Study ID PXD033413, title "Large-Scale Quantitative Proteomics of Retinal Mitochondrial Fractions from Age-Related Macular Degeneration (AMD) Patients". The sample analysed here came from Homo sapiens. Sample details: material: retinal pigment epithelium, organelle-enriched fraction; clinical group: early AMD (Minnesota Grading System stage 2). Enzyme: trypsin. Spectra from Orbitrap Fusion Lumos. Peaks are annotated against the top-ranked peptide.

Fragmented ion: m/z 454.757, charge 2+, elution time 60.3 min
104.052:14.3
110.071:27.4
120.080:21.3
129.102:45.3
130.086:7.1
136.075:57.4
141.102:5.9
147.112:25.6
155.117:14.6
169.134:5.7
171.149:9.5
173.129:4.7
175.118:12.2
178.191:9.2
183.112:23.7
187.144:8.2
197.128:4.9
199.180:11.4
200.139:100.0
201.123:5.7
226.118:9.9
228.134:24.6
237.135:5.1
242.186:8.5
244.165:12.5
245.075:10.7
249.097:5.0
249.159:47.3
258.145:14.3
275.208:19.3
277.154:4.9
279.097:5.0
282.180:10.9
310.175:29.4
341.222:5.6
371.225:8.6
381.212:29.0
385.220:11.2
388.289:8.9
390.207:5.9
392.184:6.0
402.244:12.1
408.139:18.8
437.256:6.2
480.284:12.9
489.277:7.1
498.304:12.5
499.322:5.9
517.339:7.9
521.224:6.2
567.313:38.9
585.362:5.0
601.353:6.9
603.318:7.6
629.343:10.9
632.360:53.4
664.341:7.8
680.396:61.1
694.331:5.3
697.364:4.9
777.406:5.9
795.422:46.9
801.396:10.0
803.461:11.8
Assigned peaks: y1 = 147.112; y2 = 275.208; y3 = 388.289; y4 = 517.339; y5 = 632.360; y6 = 795.422; b2 = 277.154; b3 = 392.184; b4 = 521.224; y1-H2O = 129.102; y1-NH3 = 130.086; y4-H2O = 499.322; y6-H2O = 777.406; a2 = 249.159; int. YDE = 408.139; Y immonium = 136.075
Candidate peptides:
  LYDEIKK: possible
  LYDELKK: possible
Observed mass: 907.499 Da